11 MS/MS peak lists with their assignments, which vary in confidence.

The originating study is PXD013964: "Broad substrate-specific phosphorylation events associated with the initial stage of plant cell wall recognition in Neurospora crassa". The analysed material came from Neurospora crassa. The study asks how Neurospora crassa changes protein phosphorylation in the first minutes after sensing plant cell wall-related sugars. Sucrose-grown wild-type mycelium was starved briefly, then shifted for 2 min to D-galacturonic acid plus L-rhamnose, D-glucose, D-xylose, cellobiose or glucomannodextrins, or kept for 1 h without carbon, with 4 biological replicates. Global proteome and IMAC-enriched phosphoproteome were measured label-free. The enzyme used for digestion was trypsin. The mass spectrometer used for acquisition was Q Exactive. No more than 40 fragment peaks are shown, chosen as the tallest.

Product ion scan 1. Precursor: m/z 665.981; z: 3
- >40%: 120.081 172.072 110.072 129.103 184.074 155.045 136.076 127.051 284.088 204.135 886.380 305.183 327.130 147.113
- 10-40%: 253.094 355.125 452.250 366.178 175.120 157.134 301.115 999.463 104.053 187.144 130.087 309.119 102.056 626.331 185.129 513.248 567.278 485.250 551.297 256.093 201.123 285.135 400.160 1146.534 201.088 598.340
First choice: GNEAILDHFIGMMDFTGK
How sure: 99%
Competing matches: none found
Identified fragments:
102.056 imm E
104.053 imm M
110.072 imm H
120.081 imm F
129.103 y1-H2O
130.087 y1-NH3
147.113 y1
155.045 b2-NH3
157.134 internal-AI-CO
172.072 b2
185.129 internal-AI
201.088 internal-EA
204.135 y2
253.094 internal-DH
284.088 b3-NH3
285.135 internal-HF
301.115 b3
305.183 y3
355.125 b4-NH3
366.178 internal-LDH
400.160 internal-DHF
452.250 y4
513.248 internal-LDHF
567.278 y5
886.380 y8
999.463 y9
1146.534 y10

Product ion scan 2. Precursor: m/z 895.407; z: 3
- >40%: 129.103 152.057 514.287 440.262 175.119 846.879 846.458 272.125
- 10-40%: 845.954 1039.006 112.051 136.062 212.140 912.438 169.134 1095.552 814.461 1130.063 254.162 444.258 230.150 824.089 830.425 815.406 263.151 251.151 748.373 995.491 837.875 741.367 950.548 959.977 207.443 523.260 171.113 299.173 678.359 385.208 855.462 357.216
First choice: KTS[Phospho]ISANTSNFSTAS[Phospho]PATASRPATR
How sure: 55%
Competing matches: KTS[Phospho]ISANTSNFS[Phospho]TASPATASRPATR, probability 10%; KTS[Phospho]ISANTSNFST[Phospho]ASPATASRPATR, probability 10%
The fragments leave the site open.
Identified fragments (first sequence):
175.119 y1
212.140 b2-H2O
230.150 b2
299.173 b3-H3PO4
444.258 y4
514.287 y10²⁺
678.359 y14-H3PO4²⁺
959.977 y19-H3PO4²⁺
995.491 y20-H3PO4²⁺
1039.006 y21-H3PO4²⁺
1095.552 y22-H3PO4²⁺

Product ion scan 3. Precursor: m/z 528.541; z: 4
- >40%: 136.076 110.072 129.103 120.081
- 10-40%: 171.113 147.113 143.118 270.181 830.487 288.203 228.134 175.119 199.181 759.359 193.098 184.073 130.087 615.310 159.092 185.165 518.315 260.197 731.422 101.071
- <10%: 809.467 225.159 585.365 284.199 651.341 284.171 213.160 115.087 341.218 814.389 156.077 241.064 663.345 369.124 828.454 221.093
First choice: VAVLIGYAGTGYHGIQINHK
How sure: 90%
Competing matches: none found
Identified fragments:
101.071 imm Q
110.072 imm H
129.103 y1-H2O
130.087 y1-NH3
136.076 imm Y
143.118 a2
147.113 y1
171.113 b2
185.165 internal-VL-CO
193.098 internal-GY-CO
213.160 internal-VL
221.093 internal-GY
228.134 internal-IN
270.181 b3
284.171 y2
284.199 internal-AVL
809.467 y7

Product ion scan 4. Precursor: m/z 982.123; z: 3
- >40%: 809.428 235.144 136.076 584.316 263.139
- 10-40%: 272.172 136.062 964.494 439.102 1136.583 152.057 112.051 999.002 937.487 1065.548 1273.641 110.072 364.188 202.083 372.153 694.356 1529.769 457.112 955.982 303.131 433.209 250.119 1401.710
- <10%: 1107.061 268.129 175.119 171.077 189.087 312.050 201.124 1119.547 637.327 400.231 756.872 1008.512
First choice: YVTSNSPTS[Phospho]PTTVQQHAQQPQPSQPR
How sure: 50%
Competing matches: YVTSNS[Phospho]PTSPTTVQQHAQQPQPSQPR, probability 40%
The fragments leave the site open.
Identified fragments (first sequence):
110.072 imm H
136.076 imm Y
171.077 internal-TS-H2O
175.119 y1
189.087 internal-TS
201.124 internal-VT
202.083 internal-SN
235.144 a2
263.139 b2
272.172 y2
303.131 internal-TSN
364.188 b3
400.231 y3
433.209 b4-H2O
584.316 y5
637.327 y11²⁺
756.872 y13-NH3²⁺
809.428 y7
937.487 y8
955.982 y17-NH3²⁺
964.494 y17²⁺
999.002 y18-H3PO4²⁺
1065.548 y9
1119.547 y10-NH3
1136.583 y10
1273.641 y11
1401.710 y12
1529.769 y13

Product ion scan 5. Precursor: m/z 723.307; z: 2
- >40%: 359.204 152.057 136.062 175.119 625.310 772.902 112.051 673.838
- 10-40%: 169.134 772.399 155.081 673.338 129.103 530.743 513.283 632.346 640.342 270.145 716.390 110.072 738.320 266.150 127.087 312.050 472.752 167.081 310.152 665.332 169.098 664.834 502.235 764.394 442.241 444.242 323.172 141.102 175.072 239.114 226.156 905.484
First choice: SSIGPVS[Phospho]PTT[Phospho]PSR
How sure: 95%
Competing matches: none found
Identified fragments:
175.072 b2
175.119 y1
270.145 b3-H2O
359.204 y3
442.241 y4-H3PO4
502.235 y9-H3PO4²⁺
530.743 y10-H3PO4²⁺
640.342 y6-H3PO4
738.320 y6

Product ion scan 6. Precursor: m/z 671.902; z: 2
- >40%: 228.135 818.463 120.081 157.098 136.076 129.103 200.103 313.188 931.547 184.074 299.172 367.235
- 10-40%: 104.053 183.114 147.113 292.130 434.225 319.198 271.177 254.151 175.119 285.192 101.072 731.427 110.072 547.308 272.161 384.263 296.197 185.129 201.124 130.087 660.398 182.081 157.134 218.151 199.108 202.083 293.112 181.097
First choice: VGAALLSALLDTAK
How sure: 99%
Competing matches: none found
Identified fragments:
129.103 a2
130.087 y1-NH3
147.113 y1
157.098 b2
157.134 internal-AL-CO
185.129 internal-AL
200.103 internal-GAA
201.124 y2-NH3
218.151 y2
228.135 b3
254.151 internal-LSA-H2O
271.177 a4
272.161 internal-LSA
299.172 b4
313.188 internal-GAAL
319.198 y3
434.225 y4
547.308 y5
660.398 y6
731.427 y7
818.463 y8
931.547 y9

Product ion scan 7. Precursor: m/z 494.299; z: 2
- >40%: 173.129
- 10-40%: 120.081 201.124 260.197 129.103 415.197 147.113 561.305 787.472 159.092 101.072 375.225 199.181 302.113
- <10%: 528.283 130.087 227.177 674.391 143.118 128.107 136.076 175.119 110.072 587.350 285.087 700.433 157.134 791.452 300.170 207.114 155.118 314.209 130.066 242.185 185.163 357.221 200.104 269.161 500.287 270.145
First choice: TVLLWDLK
How sure: 99%
Competing matches: none found
Identified fragments:
129.103 y1-H2O
130.087 y1-NH3
147.113 y1
159.092 imm W
173.129 a2
199.181 internal-LL-CO
201.124 b2
227.177 internal-LL
242.185 y2-H2O
260.197 y2
300.170 internal-LW
302.113 internal-WD
314.209 b3
375.225 y3
415.197 internal-LWD
528.283 internal-LLWD
561.305 y4
674.391 y5
787.472 y6

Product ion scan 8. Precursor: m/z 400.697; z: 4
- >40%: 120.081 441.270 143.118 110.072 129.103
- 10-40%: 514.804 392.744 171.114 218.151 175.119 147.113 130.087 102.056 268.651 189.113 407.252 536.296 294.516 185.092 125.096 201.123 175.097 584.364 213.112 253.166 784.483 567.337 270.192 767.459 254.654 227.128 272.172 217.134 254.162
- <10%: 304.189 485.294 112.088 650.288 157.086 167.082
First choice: LRHEVPRS[Phospho]PDDAK
How sure: 90%
Competing matches: none found
Identified fragments:
102.056 imm E
110.072 imm H
112.088 imm R-NH3
129.103 y1-H2O
130.087 y1-NH3
147.113 y1
201.123 y2-NH3
218.151 y2
253.166 b2-NH3
268.651 b4²⁺
270.192 b2
407.252 b3
536.296 b4

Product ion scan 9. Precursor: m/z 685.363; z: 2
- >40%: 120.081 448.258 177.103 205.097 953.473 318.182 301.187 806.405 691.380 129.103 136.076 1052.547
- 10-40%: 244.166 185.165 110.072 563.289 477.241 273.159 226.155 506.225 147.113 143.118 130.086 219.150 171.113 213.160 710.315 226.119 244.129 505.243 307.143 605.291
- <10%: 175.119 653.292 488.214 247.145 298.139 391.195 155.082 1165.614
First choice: GFIVFDKDFGPK
How sure: 99%
Competing matches: none found
Identified fragments:
120.081 imm F
129.103 y1-H2O
130.086 y1-NH3
147.113 y1
155.082 internal-GP
177.103 a2
185.165 internal-IV-CO
205.097 b2
213.160 internal-IV
219.150 internal-VF-CO
226.155 y2-H2O
244.129 internal-DK
244.166 y2
247.145 internal-VF
301.187 y3
318.182 b3
391.195 internal-FDK
448.258 y4
477.241 y8²⁺
506.225 internal-FDKD
563.289 y5
691.380 y6
806.405 y7
953.473 y8
1052.547 y9
1165.614 y10

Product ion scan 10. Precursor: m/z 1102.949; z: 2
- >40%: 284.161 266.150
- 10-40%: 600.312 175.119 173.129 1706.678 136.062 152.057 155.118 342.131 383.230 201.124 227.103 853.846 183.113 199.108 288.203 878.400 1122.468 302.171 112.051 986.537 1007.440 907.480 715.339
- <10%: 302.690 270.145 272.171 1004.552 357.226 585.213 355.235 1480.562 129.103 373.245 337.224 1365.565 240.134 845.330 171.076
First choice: ISTVPEDNEDEYDNES[Phospho]IR
How sure: 99%
Competing matches: none found
Identified fragments:
173.129 a2
175.119 y1
183.113 b2-H2O
199.108 internal-PE-CO
201.124 b2
227.103 internal-PE
284.161 b3-H2O
288.203 y2
302.171 b3
342.131 internal-PED
357.226 y3-H3PO4
383.230 b4-H2O
585.213 internal-PEDNE
600.312 y5-H3PO4
715.339 y6-H3PO4
853.846 y14-H3PO4²⁺
878.400 y7-H3PO4
1007.440 y8-H3PO4
1122.468 y9-H3PO4
1365.565 y11-H3PO4
1480.562 y12-H3PO4
1706.678 y14-H3PO4

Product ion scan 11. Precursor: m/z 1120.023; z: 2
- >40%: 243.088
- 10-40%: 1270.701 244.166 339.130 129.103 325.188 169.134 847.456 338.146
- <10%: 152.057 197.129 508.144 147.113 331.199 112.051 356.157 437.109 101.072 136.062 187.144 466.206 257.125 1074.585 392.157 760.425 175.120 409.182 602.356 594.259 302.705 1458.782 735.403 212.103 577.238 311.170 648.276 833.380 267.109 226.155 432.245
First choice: QS[Phospho]SAAGQAGMPVNLSGTGLTSPK
How sure: 50%
Competing matches: QSS[Phospho]AAGQAGMPVNLSGTGLTSPK, probability 50%
The fragments leave the site open.
Identified fragments (first sequence):
101.072 a1
129.103 y1-H2O
147.113 y1
226.155 y2-H2O
244.166 y2
257.125 internal-AGQ
311.170 internal-PVN
331.199 y3
356.157 b4-H3PO4
432.245 y4
437.109 b4-NH3
508.144 b5-NH3
602.356 y6
760.425 y8
847.456 y9
1074.585 y11
1270.701 y13
1458.782 y15